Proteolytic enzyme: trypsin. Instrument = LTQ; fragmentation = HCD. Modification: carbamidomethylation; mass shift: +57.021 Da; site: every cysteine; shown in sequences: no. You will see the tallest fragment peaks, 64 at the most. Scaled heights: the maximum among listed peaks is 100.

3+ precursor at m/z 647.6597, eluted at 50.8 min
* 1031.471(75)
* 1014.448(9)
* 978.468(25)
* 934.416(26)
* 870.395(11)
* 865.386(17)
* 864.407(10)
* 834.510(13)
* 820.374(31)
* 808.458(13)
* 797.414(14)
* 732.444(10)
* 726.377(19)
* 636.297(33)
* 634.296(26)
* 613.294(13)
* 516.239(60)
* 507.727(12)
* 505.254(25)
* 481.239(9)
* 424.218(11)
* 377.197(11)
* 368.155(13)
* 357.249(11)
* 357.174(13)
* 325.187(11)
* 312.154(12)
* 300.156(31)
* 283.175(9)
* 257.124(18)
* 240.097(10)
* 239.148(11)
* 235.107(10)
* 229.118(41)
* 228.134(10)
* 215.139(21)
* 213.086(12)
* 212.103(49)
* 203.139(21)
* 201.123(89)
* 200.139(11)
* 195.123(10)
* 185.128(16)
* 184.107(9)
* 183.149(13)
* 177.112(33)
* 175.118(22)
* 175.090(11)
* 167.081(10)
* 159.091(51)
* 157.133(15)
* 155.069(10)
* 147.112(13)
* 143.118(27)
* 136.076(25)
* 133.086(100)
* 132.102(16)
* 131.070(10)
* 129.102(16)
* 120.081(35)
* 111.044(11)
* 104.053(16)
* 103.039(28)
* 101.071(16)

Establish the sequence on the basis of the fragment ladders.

The precursor m/z of 647.6597 at charge 3+ translates to a neutral mass of 1939.957 Da.

From a start of water plus a proton (19.018), the y ions read from the C-terminal end:
y1 175.118: +156.100 = R
y3 377.197: +202.079 = a gap that may be A + M, or T + T (this step gives no order)
y4 505.254: +128.057 = Q
y5 634.296: +129.042 = E
y6 820.374: +186.078 = W
y7 934.416: +114.042 = N
y8 1031.471: +97.055 = P
Gap from the last y ion to MH+: 909.49 = a gap, not read here

b series, N-terminal end first, starting from the mass of a proton (1.007):
b2 229.118: +228.111 = a gap that may be D + L/I, or E + V, or M + P (this step gives no order)
b3 357.174: +128.056 = Q
b5 613.294: +256.120 = a mass that would fit Q + Q
b6 726.377: +113.083 = L/I
b7 797.414: +71.037 = A

Between the cleavages of b 797.414 and y 1031.471, by the precursor mass: 113.09 = L/I

What the steps support is [228.111 Da]Q[256.120 Da]LALPNWEQ[202.079 Da]R; they leave the rest open. L = Leu or Ile.

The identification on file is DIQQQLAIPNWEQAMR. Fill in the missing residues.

DI weighs 228.111, for the gap of 228.111.
QQ weighs 256.117, for the gap of 256.120.
AM weighs 202.078, for the gap of 202.079.
Whole peptide: calculated 1939.957 Da, measured 1939.957.

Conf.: 99%
Peak assignments: 175.12 y1 | 377.20 y3 | 505.25 y4 | 634.30 y5 | 820.37 y6 | 934.42 y7 | 1031.47 y8 | 516.24 y8++ | 229.12 b2 | 357.17 b3 | 613.29 b5 | 726.38 b6 | 797.41 b7 | 1014.45 y8-NH3 | 507.73 y8-NH3++ | 201.12 a2 | 325.19 int IPN | 101.07 Q immonium | 104.05 M immonium | 159.09 W immonium